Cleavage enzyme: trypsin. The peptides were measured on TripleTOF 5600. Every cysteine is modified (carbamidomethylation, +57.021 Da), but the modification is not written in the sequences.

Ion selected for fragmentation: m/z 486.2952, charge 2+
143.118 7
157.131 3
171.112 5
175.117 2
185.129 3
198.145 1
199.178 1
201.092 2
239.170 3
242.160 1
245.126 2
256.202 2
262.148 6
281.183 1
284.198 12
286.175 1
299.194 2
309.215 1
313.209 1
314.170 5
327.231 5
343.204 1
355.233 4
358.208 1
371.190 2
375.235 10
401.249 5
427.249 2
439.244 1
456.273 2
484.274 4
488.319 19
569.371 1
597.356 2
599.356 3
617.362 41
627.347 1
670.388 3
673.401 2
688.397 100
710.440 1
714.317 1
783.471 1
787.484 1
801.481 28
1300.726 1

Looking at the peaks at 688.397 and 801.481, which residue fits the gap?
Here the gap is 113.084, a match for leucine or isoleucine (L/I) with its residue mass of 113.084.

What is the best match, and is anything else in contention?
GLIAEIISR (99%)

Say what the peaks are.
143.118 a(2)
171.112 b(2)
175.117 y(1)
185.129 internal IA
245.126 y(2)-NH3
256.202 a(3)
262.148 y(2)
284.198 b(3)
314.170 internal IAE
355.233 b(4)
358.208 y(3)-NH3
375.235 y(3)
401.249 y(7)++
484.274 b(5)
488.319 y(4)
597.356 b(6)
599.356 y(5)-H2O
617.362 y(5)
670.388 y(6)-H2O
688.397 y(6)
710.440 b(7)
783.471 y(7)-H2O
801.481 y(7)

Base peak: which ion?
You are looking at y(6) at m/z 688.397, which corresponds to the last 6 residues (AEIISR), charge 1+.